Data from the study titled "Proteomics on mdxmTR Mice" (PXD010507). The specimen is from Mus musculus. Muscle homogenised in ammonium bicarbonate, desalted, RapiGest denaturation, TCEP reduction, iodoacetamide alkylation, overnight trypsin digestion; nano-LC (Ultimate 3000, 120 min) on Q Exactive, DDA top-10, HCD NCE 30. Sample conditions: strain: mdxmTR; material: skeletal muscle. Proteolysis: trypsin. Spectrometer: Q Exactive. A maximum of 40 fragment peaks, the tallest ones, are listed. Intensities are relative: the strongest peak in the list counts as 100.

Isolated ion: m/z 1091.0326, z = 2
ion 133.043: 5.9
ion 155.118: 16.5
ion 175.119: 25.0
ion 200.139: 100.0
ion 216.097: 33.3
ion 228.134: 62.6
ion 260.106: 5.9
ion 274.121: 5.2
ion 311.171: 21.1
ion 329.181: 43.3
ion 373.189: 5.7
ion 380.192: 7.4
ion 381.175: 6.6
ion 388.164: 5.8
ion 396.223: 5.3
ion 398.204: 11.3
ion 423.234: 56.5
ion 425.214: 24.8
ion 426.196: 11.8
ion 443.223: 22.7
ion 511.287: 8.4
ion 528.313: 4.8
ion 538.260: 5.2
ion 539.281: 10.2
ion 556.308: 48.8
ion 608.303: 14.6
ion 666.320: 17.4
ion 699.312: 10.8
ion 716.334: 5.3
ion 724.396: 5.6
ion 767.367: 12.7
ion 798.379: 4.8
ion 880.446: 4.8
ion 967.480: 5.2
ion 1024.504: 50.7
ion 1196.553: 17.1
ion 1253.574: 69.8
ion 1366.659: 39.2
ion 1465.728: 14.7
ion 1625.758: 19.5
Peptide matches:
1. (cam)-GITNLC(cam)VIGGDGSLTGADTFR (prob. 50%)
Neutral mass: 2180.051 Da
Peak labels:
ion 133.043: 5.9 immonium C(cam)
ion 155.118: 16.5 ?
ion 175.119: 25.0 y1
ion 200.139: 100.0 a2
ion 216.097: 33.3 int(TN)
ion 228.134: 62.6 b2
ion 260.106: 5.9 int(C(cam)V)
ion 274.121: 5.2 int(LC(cam))
ion 311.171: 21.1 b3-H2O
ion 329.181: 43.3 b3
ion 373.189: 5.7 int(LC(cam)V)
ion 380.192: 7.4 ?
ion 381.175: 6.6 ?
ion 388.164: 5.8 int(NLC(cam))
ion 396.223: 5.3 ?
ion 398.204: 11.3 ?
ion 423.234: 56.5 y3
ion 425.214: 24.8 b4-H2O
ion 426.196: 11.8 b4-NH3
ion 443.223: 22.7 b4
ion 511.287: 8.4 ?
ion 528.313: 4.8 a5
ion 538.260: 5.2 y4
ion 539.281: 10.2 b5-NH3
ion 556.308: 48.8 b5
ion 608.303: 14.6 ?
ion 666.320: 17.4 y6
ion 699.312: 10.8 b6-NH3
ion 716.334: 5.3 b6
ion 724.396: 5.6 ?
ion 767.367: 12.7 y7
ion 798.379: 4.8 b7-NH3
ion 880.446: 4.8 y8
ion 967.480: 5.2 y9
ion 1024.504: 50.7 y10
ion 1196.553: 17.1 y12
ion 1253.574: 69.8 y13
ion 1366.659: 39.2 y14
ion 1465.728: 14.7 y15
ion 1625.758: 19.5 y16